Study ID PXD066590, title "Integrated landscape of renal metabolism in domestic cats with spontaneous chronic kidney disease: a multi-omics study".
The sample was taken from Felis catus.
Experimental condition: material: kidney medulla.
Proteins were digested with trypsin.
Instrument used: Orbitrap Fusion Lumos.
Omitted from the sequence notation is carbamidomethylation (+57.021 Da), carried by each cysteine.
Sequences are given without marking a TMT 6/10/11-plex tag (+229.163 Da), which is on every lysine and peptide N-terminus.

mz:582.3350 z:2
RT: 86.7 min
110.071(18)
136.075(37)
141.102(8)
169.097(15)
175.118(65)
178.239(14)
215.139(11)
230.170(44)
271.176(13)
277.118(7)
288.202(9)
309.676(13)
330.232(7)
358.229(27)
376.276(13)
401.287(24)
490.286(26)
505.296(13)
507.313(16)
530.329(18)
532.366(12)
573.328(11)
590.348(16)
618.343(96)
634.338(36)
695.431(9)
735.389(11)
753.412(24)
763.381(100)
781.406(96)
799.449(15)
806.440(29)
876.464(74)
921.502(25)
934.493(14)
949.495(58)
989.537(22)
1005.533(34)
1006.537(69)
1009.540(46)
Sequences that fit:
1) QFEELLR: 0.99
Modified residues: only the fixed ones
Elemental formula: C50[13C]4H87N12[15N]O15
Theoretical neutral mass: 1162.6549 Da
Intensity explained: 40%
Bonds covered: 6 of 6
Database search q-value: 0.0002
Measured neutral mass: 1162.655 Da
Order not fixed by the main ion series: none
Ions assigned:
y1 175.118
whole tag 230.170
y2-NH3 271.176
y2 288.202
a1 330.232
b1 358.229
y3 401.287
b2 505.296
y4 530.329
precursor-H2O^2+ 573.328
b3 634.338
a4 735.389
b4 763.381
y6 806.440
b5 876.464